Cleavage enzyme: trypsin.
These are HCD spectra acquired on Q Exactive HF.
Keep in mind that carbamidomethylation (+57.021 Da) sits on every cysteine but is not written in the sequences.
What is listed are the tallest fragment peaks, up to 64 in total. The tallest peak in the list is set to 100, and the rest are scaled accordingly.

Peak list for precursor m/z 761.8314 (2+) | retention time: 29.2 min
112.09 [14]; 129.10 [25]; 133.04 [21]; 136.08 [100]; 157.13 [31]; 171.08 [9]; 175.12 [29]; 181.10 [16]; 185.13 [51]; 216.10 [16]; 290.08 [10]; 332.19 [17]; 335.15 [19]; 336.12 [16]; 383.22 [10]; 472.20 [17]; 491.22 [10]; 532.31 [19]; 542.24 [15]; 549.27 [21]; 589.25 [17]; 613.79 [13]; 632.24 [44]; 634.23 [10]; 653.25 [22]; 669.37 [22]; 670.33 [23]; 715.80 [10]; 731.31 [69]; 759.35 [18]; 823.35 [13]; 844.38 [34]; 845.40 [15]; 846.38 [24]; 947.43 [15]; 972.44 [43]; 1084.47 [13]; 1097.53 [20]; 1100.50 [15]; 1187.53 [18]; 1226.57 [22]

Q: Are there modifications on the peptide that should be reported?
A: No modifications to list.

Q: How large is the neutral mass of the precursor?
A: 1521.648 Da, where the mass equals 2 times (m/z − 1.00728).

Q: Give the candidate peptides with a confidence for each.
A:
* DGYSQQIVCHCR 99%

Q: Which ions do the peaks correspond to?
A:
- 175.12: y1
- 335.15: y2
- 472.20: y3
- 632.24: y4
- 731.31: y5
- 844.38: y6
- 972.44: y7
- 1100.50: y8
- 1187.53: y9
- 336.12: b3
- 542.24: y8-NH3++
- 216.10: int(SQ)
- 112.09: imm. R-NH3
- 133.04: imm. C(cam)
- 136.08: imm. Y

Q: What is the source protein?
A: Laminin subunit beta-2 (LAMB2, A0A8D0Q8X1), residues 1034 to 1045 (shared; other genes: 16).

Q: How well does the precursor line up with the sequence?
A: Using the theoretical m/z of 761.8299, one obtains an error of +1.9 ppm.

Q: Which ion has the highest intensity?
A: The peak at m/z 136.08 belongs to imm. Y, i.e. the immonium ion of tyrosine.